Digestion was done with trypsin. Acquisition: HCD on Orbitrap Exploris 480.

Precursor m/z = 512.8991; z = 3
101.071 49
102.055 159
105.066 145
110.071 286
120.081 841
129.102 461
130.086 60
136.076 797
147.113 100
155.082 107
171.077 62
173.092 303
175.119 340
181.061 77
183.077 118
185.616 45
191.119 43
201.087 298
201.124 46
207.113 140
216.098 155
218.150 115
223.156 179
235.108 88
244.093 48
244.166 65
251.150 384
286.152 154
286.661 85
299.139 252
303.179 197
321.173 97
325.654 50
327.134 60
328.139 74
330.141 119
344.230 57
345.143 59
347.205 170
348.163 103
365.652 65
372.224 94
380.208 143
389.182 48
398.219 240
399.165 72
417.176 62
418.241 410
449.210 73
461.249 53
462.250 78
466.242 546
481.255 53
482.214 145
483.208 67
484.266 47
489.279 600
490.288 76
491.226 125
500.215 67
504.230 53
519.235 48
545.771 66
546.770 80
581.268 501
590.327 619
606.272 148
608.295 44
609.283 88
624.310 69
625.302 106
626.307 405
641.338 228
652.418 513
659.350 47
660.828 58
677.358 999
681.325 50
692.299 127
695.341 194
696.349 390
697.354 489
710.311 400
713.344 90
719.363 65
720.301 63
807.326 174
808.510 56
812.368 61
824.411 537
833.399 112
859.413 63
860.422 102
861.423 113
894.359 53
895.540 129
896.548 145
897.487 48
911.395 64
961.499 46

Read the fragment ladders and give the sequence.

For precursor m/z 512.8991 and charge 3+: neutral mass 1535.675 Da.

y ions, from the C-terminus, starting at water plus a proton (19.018):
y1 175.119: +156.101 = R
y2 303.179: +128.060 = Q
y3 466.242: +163.063 = Y
y4 581.268: +115.026 = D
y5 710.311: +129.043 = E
y7 911.395: +201.084 = a gap that could be N + S
MH+ - last y ion: 625.29 = an open gap

b ladder, read from the N-terminal end, beginning with a proton (1.007):
b2 251.150: +250.143 = a gap that could be H + L/I
b3 398.219: +147.069 = F
b5 626.307: +228.088 = a gap that could be M + P, or N + N
b6 713.344: +87.037 = S

Given the precursor mass, the b ion at 713.344 and the y ion at 710.311 break bonds that are 114.04 apart: N

Combined: <gap 250.143>F<gap 228.088>SNEDYQR. These steps give only the mass of each gap.

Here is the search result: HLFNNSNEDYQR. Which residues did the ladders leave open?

- HL: calculated 250.143, observed 250.143
- NN: calculated 228.086, observed 228.088
Whole peptide: calculated 1535.675 Da, measured 1535.675.

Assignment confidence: secure, 99%
Fragment annotation: immonium Q (101.071); immonium E (102.055); immonium H (110.071); immonium F (120.081); immonium Y (136.076); y1 (175.119); a2 (223.156); b2 (251.150); y2-NH3 (286.152); y2 (303.179); b6-H2O++ (348.163); b3-H2O (380.208); b3 (398.219); y3-NH3 (449.210); y3 (466.242); y4 (581.268); b5-H2O (608.295); b5-NH3 (609.283); b5 (626.307); y5-H2O (692.299); y5 (710.311); b6 (713.344); y6-NH3 (807.326); y7-NH3 (894.359); y7 (911.395)
Probably mixed in: KSGVPVIPAR, charge 2, m/z 512.32; its peaks: b4 (372.224); y6 (652.418); y8 (808.510); y9 (895.540)